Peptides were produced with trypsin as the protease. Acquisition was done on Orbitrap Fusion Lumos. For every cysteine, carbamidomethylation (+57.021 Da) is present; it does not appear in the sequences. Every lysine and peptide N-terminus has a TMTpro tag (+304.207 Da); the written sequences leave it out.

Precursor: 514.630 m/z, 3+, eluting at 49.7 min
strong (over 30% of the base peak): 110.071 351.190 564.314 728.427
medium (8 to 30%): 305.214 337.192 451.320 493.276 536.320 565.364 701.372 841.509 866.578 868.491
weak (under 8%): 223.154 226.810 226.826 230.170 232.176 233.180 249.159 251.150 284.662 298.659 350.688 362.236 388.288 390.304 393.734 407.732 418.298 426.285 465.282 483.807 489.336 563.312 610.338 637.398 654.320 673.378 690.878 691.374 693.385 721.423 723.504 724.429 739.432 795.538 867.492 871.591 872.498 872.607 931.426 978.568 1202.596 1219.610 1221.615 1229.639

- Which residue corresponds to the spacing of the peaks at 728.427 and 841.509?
  The interval measures 113.082 and matches leucine or isoleucine (L/I), residue mass 113.084.

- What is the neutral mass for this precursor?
  1540.868 Da, the result of (m/z minus 1.00728) times 3.

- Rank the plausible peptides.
  1. GMAHLYNK (0.99)

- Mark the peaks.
  451.32 (y1 +K); 565.36 (y2 +N); 728.43 (y3 +Y); 841.51 (y4 +L); 978.57 (y5 +H); 362.24 (b1 +G); 493.28 (b2 +M); 564.31 (b3 +A); 701.37 (b4 +H); 351.19 (b4(2+)); 407.73 (b5(2+) +L); 465.28 (a2); 536.32 (a3); 673.38 (a4); 223.15 (int HL-CO); 251.15 (int HL); 110.07 (imm(H)); 305.21 (whole tag)

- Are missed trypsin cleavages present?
  Count: 0.

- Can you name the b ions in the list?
  b1, b2, b3, b4 and b5.

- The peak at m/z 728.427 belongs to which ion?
  The signal at m/z 728.427 is annotated y3: the last 3 residues (YNK), charge 1+.

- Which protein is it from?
  Threonine ammonia-lyase (ilvA, Q6MP14), residues 209 to 216.